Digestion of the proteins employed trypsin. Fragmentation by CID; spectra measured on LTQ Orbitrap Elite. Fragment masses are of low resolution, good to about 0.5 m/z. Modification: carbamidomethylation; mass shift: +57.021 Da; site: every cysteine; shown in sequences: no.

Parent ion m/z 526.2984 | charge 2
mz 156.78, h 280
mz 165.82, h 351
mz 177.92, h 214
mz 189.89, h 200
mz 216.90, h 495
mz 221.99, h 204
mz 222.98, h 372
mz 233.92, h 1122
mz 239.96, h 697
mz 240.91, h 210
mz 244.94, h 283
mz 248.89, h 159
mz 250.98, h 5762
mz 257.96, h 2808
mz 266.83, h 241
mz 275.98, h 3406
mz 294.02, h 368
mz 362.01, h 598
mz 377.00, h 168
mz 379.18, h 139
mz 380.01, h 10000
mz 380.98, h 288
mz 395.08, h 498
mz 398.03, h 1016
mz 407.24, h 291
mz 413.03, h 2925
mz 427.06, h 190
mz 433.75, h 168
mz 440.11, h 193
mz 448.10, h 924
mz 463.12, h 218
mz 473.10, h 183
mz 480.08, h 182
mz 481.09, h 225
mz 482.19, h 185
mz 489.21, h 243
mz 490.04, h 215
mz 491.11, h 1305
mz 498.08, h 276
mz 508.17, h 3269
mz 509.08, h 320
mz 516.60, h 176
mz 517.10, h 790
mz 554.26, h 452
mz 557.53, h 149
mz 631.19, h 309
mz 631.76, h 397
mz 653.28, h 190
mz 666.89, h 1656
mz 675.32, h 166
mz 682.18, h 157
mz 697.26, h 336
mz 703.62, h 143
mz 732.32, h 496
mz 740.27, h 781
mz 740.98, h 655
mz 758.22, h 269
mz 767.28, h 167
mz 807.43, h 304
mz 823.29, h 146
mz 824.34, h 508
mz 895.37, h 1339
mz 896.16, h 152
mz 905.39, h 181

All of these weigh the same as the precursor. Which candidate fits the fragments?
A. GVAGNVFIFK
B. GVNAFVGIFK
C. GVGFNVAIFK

(A)
Number of matched b and y ions: 13 for A, 9 for B and 8 for C.

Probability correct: 99%
Explained peaks:
275.98: y2-H2O
294.02: y2
407.24: y3
413.03: y7++
448.10: y8++
481.09: b6-NH3
498.08: b6
554.26: y4
740.27: b8-H2O
758.22: b8
807.43: y7-NH3
824.34: y7
895.37: y8